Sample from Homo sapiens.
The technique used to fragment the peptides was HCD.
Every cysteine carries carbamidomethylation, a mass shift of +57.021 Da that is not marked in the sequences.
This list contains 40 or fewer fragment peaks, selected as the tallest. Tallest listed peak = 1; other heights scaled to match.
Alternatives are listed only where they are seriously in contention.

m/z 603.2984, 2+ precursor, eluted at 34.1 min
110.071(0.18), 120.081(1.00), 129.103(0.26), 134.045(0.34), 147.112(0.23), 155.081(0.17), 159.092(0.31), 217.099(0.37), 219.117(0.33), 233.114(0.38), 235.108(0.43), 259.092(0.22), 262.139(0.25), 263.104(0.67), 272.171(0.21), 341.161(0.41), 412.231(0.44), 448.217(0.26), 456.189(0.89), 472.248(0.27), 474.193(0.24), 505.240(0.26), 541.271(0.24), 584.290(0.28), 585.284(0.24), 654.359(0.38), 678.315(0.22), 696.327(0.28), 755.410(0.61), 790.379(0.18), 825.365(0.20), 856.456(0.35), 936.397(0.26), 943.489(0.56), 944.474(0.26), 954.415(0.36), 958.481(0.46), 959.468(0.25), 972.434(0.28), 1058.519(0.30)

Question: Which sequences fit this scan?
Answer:
1. FDSTTLEHQK | confident

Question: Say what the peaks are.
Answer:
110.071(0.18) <Imm-H>, 120.081(1.00) <Imm-F>, 129.103(0.26) <y(1)-H2O>, 134.045(0.34) <?>, 147.112(0.23) <y(1)>, 155.081(0.17) <?>, 159.092(0.31) <?>, 217.099(0.37) <?>, 219.117(0.33) <?>, 233.114(0.38) <?>, 235.108(0.43) <a(2)>, 259.092(0.22) <?>, 262.139(0.25) <?>, 263.104(0.67) <b(2)>, 272.171(0.21) <?>, 341.161(0.41) <?>, 412.231(0.44) <y(3)>, 448.217(0.26) <?>, 456.189(0.89) <?>, 472.248(0.27) <y(8) 2+>, 474.193(0.24) <?>, 505.240(0.26) <?>, 541.271(0.24) <y(4)>, 584.290(0.28) <?>, 585.284(0.24) <?>, 654.359(0.38) <y(5)>, 678.315(0.22) <?>, 696.327(0.28) <?>, 755.410(0.61) <y(6)>, 790.379(0.18) <?>, 825.365(0.20) <?>, 856.456(0.35) <y(7)>, 936.397(0.26) <?>, 943.489(0.56) <y(8)>, 944.474(0.26) <?>, 954.415(0.36) <?>, 958.481(0.46) <?>, 959.468(0.25) <?>, 972.434(0.28) <?>, 1058.519(0.30) <y(9)>